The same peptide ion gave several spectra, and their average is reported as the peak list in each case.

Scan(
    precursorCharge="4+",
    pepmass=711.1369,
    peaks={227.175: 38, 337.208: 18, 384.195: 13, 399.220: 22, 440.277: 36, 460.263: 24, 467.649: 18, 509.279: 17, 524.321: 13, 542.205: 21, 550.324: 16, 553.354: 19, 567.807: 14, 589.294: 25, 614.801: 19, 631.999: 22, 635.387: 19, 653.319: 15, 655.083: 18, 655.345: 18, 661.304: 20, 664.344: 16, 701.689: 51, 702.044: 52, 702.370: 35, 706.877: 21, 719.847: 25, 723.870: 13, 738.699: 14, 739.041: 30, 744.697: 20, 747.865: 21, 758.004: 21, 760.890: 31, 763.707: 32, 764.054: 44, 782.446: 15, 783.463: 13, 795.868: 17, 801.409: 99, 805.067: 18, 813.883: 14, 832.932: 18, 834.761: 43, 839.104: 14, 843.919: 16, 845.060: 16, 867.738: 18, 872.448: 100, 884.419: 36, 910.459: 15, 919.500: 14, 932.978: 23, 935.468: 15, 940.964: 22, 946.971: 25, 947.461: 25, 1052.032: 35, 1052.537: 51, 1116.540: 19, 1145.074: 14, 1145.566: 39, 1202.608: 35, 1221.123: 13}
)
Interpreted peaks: 635.387 -> y5, 782.446 -> y6, 919.500 -> y7, 460.263 -> y7++, 567.807 -> y9++, 760.890 -> y13++, 946.971 -> y16++, 1052.032 -> y18++, 701.689 -> y18+++, 1116.540 -> y19++, 744.697 -> y19+++, 1145.074 -> y20++, 763.707 -> y20+++, 801.409 -> y21+++, 872.448 -> y23+++, 227.175 -> b2, 440.277 -> b4, 553.354 -> b5, 723.870 -> y12-NH3++, 706.877 -> precursor-NH3++++, 399.220 -> internal VIGE, 764.054 -> y20+++ isotope, 947.461 -> y16++ isotope, 1052.537 -> y18++ isotope
Proposed peptide: IINVIGEPIDEKGDITTNHFLPIHR - very high
Mods: none | Elemental formula: C128H205N35O38 | Theoretical neutral mass: 2840.5185 Da | Matched intensity: 48% | Residues whose order the peaks leave open: N3-V4, P8-I9, D10-K12, G13-T16, T17-N18, L21-R25

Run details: The sample comes from Zea mays. Spectra were acquired by CID fragmentation.